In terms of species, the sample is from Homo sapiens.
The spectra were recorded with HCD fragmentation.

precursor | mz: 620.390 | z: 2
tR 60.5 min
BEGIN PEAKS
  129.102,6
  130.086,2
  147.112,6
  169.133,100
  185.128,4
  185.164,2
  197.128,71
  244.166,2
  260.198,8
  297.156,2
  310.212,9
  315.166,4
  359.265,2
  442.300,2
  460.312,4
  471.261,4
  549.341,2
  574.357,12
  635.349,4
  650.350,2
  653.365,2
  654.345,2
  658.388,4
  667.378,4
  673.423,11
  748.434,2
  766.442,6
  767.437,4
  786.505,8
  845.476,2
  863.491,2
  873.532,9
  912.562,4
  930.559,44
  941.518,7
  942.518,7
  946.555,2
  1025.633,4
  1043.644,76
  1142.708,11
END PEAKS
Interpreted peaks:
147.112: y(1)
260.198: y(2)
359.265: y(3)
460.312: y(4)
574.357: y(5)
673.423: y(6)
786.505: y(7)
873.532: y(8)
930.559: y(9)
1043.644: y(10)
1142.708: y(11)
197.128: b(2)
310.212: b(3)
129.102: y(1)-H2O
130.086: y(1)-NH3
442.300: y(4)-H2O
1025.633: y(10)-H2O
549.341: b(6)-H2O
863.491: b(9)-H2O
169.133: a(2)
297.156: internal VNT-H2O
315.166: internal VNT
Proposed peptide: PVLGSLVNTVLK
Assignment confidence: very high
PTMs: none
Molecular formula: C57H102N14O16
Calculated mass: 1238.7598 Da
Intensity explained: 86%
Cleavages seen: 11 of 11
Organism: Homo sapiens
Observed mass: 1238.765 Da
Residues whose order the peaks leave open: none